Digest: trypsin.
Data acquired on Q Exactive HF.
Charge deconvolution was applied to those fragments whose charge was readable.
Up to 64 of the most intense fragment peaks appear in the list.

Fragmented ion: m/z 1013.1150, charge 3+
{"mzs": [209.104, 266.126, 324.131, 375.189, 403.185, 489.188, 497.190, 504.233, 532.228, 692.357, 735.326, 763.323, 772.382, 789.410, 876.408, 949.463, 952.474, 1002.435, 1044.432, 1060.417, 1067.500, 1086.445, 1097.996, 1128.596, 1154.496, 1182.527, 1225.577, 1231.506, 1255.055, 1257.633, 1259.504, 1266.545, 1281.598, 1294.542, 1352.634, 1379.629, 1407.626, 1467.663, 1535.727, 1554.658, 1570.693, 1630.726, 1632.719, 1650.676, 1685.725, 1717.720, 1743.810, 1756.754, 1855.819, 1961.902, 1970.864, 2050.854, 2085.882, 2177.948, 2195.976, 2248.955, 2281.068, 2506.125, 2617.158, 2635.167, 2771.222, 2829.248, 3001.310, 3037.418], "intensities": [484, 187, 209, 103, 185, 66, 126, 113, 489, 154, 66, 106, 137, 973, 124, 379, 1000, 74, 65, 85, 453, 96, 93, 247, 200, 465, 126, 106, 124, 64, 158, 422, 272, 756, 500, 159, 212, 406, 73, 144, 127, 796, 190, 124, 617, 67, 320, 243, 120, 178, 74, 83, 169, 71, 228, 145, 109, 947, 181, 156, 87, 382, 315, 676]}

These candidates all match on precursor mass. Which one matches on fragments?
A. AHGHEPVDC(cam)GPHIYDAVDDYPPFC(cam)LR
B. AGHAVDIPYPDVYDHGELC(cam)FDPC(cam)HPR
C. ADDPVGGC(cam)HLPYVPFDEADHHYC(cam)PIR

Pick A, AHGHEPVDC(cam)GPHIYDAVDDYPPFC(cam)LR.

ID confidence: 0.99
Ion assignments: y5 692.357, y6 789.410, y7 952.474, y8 1067.500, y9 1182.527, y10 1281.598, y11 1352.634, y12 1467.663, y13 1630.726, y14 1743.810, y18++ 1097.996, y21 2506.125, y22 2635.167, y24 2829.248, b2 209.104, b3 266.126, b4 403.185, b5 532.228, b12 1294.542, b13 1407.626, b14 1570.693, b15 1685.725, b16 1756.754, b17 1855.819, b18 1970.864, b19 2085.882, b20 2248.955, y6-NH3 772.382, y18-NH3 2177.948, y22-H2O 2617.158, a4 375.189, a5 504.233, a12 1266.545, a13 1379.629, internal GHE 324.131